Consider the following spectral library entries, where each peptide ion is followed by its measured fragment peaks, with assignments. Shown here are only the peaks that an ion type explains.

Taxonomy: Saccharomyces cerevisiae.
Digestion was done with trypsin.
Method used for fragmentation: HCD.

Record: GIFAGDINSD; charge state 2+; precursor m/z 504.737
120.081 100 immonium F
134.045 20 y(1)+
143.118 90 a(2)+
171.113 28 b(2)+
203.067 7 y(2)-H2O+
221.079 25 y(2)+
244.094 9 AGD internal
286.142 5 GDI internal
317.111 11 y(3)-H2O+
318.097 7 y(3)-NH3+
318.183 15 b(3)+
357.180 6 AGDI internal
391.164 20 FAGD internal
561.267 4 b(6)+
Confidence: 0.98

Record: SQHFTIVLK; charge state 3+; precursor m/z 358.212
110.072 33 immonium H
120.081 100 immonium F
129.103 65 y(1)-H2O+
130.087 57 y(1)-NH3+
147.114 90 y(1)+
242.188 7 y(2)-H2O+
260.198 49 y(2)+
292.139 6 b(5)-H2O++
301.145 6 b(5)++
335.149 7 b(3)-H2O+
353.159 18 b(3)+
472.350 7 y(4)+
500.228 9 b(4)+
573.397 6 y(5)+
583.272 14 b(5)-H2O+
584.255 6 b(5)-NH3+
601.275 13 b(5)+
720.479 8 y(6)+
Confidence: 0.99

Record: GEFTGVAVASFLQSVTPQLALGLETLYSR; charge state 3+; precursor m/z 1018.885
101.072 20 immonium Q
120.081 55 immonium F
228.136 29 GVA internal
262.154 23 y(2)+
334.141 21 b(3)+
339.205 31 PQL internal
410.242 21 PQLA internal
425.217 30 y(3)+
538.305 15 y(4)+
573.267 25 b(6)-H2O+
591.274 21 b(6)+
639.354 37 y(5)+
662.322 24 b(7)+
730.920 23 y(13)++
761.398 20 b(8)+
768.388 35 y(6)+
881.482 26 y(7)+
938.497 93 y(8)+
1051.569 35 y(9)+
1122.624 48 y(10)+
1235.689 26 y(11)+
1460.794 100 y(13)+
1561.880 26 y(14)+
1562.893 32 y(14)+ isotope
Confidence: 0.99